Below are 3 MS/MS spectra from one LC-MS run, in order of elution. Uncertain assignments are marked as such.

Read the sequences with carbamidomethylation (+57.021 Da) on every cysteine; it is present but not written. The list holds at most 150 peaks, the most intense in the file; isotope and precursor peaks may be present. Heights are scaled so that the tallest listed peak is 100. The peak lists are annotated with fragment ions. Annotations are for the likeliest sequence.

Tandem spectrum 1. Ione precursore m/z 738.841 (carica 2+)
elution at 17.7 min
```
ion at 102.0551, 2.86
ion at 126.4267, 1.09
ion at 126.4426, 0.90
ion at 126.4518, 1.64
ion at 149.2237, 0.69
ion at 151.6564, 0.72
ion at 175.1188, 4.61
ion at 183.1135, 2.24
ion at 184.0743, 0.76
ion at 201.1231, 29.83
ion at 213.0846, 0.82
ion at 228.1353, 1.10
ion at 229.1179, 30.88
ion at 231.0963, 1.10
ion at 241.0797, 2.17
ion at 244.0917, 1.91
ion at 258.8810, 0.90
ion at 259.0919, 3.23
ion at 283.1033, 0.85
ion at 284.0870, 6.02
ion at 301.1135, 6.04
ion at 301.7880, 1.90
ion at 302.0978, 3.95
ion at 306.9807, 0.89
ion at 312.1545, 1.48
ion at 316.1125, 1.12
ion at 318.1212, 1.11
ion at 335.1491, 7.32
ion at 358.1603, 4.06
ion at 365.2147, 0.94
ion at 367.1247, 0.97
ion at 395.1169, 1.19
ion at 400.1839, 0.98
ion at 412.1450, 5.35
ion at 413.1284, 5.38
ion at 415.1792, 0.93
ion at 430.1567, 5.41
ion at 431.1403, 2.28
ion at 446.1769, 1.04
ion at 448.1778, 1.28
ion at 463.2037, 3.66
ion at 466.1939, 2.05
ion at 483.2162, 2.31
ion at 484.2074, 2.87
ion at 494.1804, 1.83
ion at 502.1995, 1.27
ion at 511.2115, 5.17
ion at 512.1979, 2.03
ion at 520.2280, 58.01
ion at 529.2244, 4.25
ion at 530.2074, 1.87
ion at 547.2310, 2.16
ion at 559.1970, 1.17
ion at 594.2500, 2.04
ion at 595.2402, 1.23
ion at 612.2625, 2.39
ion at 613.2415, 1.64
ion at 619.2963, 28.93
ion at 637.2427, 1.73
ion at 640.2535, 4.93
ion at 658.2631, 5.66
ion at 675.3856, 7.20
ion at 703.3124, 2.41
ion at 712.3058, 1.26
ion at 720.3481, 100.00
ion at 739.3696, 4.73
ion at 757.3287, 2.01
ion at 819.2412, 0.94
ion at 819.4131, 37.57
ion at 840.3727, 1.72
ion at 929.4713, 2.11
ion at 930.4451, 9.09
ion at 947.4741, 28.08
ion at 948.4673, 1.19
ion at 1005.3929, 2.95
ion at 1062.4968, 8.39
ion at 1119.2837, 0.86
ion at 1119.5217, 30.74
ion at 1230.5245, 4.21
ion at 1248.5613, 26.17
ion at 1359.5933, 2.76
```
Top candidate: unidentified

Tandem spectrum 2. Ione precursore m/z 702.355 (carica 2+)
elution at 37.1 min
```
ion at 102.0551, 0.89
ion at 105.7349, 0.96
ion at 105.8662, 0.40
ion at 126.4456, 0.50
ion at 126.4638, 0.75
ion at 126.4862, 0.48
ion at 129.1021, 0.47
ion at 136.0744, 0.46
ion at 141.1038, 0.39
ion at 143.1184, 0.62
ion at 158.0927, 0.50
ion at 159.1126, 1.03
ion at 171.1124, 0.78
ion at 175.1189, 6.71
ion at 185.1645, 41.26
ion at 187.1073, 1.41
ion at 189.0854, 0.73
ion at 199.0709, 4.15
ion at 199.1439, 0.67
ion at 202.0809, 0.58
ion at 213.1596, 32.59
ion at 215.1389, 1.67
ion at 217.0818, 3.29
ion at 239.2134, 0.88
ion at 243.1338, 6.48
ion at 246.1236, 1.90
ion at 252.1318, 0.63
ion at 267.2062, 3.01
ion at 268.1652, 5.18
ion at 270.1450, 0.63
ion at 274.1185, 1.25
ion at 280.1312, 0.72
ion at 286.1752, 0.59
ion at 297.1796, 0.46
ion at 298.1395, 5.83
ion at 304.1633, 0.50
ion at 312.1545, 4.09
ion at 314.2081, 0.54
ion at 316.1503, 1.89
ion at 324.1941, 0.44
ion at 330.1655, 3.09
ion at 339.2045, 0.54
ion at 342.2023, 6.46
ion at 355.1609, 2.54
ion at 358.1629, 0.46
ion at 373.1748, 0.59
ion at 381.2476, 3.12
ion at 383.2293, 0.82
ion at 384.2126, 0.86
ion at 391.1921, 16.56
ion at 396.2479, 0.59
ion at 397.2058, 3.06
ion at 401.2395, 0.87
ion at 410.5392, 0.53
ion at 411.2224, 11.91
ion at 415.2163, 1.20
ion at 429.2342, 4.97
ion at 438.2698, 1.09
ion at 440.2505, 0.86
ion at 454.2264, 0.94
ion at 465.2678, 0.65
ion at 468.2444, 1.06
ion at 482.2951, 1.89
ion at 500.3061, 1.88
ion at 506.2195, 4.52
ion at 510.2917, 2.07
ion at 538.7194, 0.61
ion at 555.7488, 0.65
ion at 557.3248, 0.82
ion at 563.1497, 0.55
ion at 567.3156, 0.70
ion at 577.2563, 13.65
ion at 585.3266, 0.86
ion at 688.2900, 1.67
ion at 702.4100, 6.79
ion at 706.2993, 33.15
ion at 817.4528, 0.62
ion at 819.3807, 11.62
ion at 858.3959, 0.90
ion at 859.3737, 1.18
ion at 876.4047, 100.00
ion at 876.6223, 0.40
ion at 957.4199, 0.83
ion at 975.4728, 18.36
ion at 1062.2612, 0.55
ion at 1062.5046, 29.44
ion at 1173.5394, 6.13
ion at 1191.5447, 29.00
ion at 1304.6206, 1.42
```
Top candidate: no peptide assigned

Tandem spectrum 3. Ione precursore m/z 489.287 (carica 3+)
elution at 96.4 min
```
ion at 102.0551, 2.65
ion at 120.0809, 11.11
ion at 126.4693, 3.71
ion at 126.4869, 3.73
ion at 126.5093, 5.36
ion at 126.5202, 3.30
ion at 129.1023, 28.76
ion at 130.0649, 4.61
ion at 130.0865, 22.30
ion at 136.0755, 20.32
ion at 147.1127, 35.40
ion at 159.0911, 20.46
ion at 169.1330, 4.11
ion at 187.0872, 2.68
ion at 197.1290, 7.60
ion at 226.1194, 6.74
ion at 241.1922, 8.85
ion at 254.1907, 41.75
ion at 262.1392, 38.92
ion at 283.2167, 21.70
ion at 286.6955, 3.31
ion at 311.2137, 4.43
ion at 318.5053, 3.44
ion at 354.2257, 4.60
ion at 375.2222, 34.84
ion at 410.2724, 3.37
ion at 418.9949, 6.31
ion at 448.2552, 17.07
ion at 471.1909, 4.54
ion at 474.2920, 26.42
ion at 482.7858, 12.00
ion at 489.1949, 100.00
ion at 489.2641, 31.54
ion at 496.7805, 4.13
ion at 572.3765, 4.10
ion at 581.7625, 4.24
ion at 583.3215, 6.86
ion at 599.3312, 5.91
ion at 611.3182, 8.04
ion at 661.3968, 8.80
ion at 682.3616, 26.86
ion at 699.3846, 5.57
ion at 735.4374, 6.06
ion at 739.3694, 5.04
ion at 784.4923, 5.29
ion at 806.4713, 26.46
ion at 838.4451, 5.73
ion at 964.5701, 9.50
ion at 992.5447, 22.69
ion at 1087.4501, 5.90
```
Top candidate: no confident match

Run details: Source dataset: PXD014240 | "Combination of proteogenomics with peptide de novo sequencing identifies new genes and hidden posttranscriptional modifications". The sample was sourced from Sordaria macrospora. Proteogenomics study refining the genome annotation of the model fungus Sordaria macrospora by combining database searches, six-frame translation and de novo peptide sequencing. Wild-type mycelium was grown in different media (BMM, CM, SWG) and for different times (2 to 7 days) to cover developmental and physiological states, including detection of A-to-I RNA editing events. Recorded for this sample: strain: R19027 (wild type); genotype: wild type; genome: PRJNA391581; material: mycelium; time: 7 days; medium: BMM liquid medium; method: trypsin digestion, pH 8. Proteins were digested with trypsin.